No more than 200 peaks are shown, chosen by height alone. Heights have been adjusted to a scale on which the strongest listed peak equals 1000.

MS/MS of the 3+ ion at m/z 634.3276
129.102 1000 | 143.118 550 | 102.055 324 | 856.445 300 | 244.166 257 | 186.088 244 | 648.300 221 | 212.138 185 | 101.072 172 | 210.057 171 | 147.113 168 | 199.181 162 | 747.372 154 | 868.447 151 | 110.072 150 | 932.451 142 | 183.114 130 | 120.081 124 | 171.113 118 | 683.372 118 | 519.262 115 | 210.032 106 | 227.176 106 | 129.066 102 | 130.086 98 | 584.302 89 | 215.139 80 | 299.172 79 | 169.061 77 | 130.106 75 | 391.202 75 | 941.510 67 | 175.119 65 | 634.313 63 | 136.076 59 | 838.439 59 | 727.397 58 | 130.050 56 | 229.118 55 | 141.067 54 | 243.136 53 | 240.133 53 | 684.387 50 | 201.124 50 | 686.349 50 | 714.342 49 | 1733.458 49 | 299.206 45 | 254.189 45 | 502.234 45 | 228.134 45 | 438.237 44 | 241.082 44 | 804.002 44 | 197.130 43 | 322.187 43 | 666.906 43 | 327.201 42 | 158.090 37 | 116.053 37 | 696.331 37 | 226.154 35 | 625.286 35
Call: [+57.0215]-LKADLEEIGQVEQM[+15.9949]PK, probability 0.80; LK[+57.0215]ADLEEIGQVEQM[+15.9949]PK, probability 0.05
Source protein: Translation initiation factor IF-3 (infC, A0AAE5ZCV1) | Position in protein: 142-157 | Observed mass: 1899.961 Da
Peaks accounted for, assuming the first: 101.07: immonium Q | 102.06: immonium E | 129.10: y1-H2O | 130.09: y1-NH3 | 130.11: y1-H2O 13C | 143.12: a1 | 147.11: y1 | 171.11: b1 | 226.15: y2-H2O | 243.14: b4²⁺ | 244.17: y2 | 299.17: int IGQ | 299.21: b2 | 327.20: y3-CH4SO | 391.20: y3 | 502.23: y4-NH3 | 519.26: y4 | 584.30: y5-CH4SO | 648.30: y5 | 683.37: y6-CH4SO | 727.40: b6 | 747.37: y6 | 838.44: b7-H2O | 856.45: b7 | 868.45: y8-CH4SO | 932.45: y8

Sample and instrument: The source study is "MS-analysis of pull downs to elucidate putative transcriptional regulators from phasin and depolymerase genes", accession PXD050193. The sample was obtained from Cupriavidus necator H16. Conditions of this sample: strain: Re2058/pCB113 (derived from H16); material: promoter pull-down eluate from crude protein extract; medium: mineral salts medium with canola oil and urea; treatment: promoter DNA pull-down. Proteolytic enzyme: trypsin. The instrument was Q Exactive HF. Fragments with a clear isotope pattern were recalculated as singly charged ions.